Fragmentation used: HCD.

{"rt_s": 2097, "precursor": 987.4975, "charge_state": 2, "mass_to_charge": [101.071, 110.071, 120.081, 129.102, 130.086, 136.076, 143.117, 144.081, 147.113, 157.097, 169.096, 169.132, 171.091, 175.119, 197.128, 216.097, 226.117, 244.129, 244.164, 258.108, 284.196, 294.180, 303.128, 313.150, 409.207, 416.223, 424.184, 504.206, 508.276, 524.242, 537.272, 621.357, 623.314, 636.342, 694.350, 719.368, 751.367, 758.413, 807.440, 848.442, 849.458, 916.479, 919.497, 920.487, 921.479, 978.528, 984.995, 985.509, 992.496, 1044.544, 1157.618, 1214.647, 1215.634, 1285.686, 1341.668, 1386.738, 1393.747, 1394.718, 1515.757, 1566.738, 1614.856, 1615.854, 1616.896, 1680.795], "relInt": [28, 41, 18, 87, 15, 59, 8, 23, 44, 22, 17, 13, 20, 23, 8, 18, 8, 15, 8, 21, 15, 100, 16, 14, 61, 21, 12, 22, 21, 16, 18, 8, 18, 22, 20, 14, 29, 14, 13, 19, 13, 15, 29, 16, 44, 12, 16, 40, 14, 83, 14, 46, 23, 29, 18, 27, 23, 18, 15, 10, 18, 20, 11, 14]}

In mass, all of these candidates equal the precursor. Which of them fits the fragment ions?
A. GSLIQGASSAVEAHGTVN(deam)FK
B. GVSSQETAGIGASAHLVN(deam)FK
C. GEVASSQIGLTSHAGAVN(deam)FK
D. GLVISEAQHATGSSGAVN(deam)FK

Option B: GVSSQETAGIGASAHLVN(deam)FK.

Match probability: 99%
Fragment matches: imm. Q at 101.071; imm. H at 110.071; imm. F at 120.081; a2 at 129.102; y1-NH3 at 130.086; y1 at 147.113; b2 at 157.097; SQ internal at 216.097; b3-H2O at 226.117; b3 at 244.129; QE internal at 258.108; y2 at 294.180; SSQ internal at 303.128; b4-H2O at 313.150; y3 at 409.207; y4 at 508.276; y5 at 621.357; y6 at 758.413; y8 at 916.479; y10 at 1044.544; y11 at 1157.618; y12 at 1214.647; y13 at 1285.686; y14 at 1386.738; y15 at 1515.757; b18 at 1680.795